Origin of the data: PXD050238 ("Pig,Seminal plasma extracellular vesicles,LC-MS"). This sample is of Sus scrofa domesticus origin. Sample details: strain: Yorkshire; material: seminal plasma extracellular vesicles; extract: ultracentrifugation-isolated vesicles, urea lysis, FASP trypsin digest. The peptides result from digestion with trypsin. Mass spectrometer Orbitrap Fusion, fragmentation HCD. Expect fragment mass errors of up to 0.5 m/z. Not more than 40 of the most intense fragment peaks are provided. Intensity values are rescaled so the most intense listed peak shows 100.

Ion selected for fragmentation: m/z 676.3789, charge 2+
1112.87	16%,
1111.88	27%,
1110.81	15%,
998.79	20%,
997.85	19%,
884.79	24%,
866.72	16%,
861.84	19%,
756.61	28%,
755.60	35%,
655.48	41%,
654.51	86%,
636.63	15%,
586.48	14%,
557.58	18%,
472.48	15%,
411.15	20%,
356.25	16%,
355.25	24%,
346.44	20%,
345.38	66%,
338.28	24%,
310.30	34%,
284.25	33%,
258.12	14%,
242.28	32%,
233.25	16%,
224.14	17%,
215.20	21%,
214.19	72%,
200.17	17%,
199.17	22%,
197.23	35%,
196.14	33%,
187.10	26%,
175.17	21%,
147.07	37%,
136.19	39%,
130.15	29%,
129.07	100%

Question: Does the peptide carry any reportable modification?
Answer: The answer is no.

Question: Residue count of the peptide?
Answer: It has 12 residues.

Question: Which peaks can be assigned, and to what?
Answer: 654.51: y6, 214.19: a2, 345.38: y3, 655.48: y6 isotope, 147.07: y1, 755.60: y7, 242.28: b2, 338.28: b3-NH3, 884.79: y8, 355.25: b3, 997.85: y9, 557.58: y5, 224.14: b2-H2O, 1110.81: y10

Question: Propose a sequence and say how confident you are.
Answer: QILLETPPDPTK
Chance of being right: 99%

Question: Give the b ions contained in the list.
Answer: b2 and b3.